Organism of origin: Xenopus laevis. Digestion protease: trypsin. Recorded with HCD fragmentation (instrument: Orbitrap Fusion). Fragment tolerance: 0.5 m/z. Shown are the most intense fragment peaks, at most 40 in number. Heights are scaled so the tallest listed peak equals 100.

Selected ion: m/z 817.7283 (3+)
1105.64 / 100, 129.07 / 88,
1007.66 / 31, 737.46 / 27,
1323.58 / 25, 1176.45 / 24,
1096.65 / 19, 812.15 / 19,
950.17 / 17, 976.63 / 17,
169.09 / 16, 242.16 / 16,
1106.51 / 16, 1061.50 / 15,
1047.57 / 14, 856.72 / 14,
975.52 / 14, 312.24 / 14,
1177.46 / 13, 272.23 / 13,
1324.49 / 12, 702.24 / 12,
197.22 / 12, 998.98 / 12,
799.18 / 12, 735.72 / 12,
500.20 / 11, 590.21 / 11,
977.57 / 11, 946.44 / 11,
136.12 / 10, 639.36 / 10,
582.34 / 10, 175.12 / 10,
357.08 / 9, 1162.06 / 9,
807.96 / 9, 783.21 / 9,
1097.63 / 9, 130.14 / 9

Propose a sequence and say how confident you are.
KLPVDSVFNKFDDEDSDEVPR
Chance of being right: 99%

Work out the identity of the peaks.
* 175.12 = y1
* 242.16 = b2
* 272.23 = y2
* 500.20 = y4
* 702.24 = y6
* 737.46 = y19 3+
* 783.21 = y13 2+
* 856.72 = y14 2+
* 946.44 = y8
* 950.17 = y16 2+
* 976.63 = b17 2+
* 1007.66 = y17 2+
* 1061.50 = y9
* 1096.65 = y19-H2O 2+
* 1105.64 = y19 2+
* 1162.06 = y20 2+
* 1176.45 = y10
* 1177.46 = y10 isotope
* 1323.58 = y11
* 1324.49 = y11 isotope

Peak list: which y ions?
y1, y2, y4, y6, y8, y9, y10, y11, y13, y14, y16, y17, y19 and y20.

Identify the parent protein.
RNA-binding protein 25 (rbm25.S, Q08B25), residues 659 to 679; the same sequence is also encoded elsewhere (other genes: 2).

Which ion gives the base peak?
The peak at m/z 1105.64 is y19 2+: the last 19 residues (PVDSVFNKFDDEDSDEVPR), charge 2+.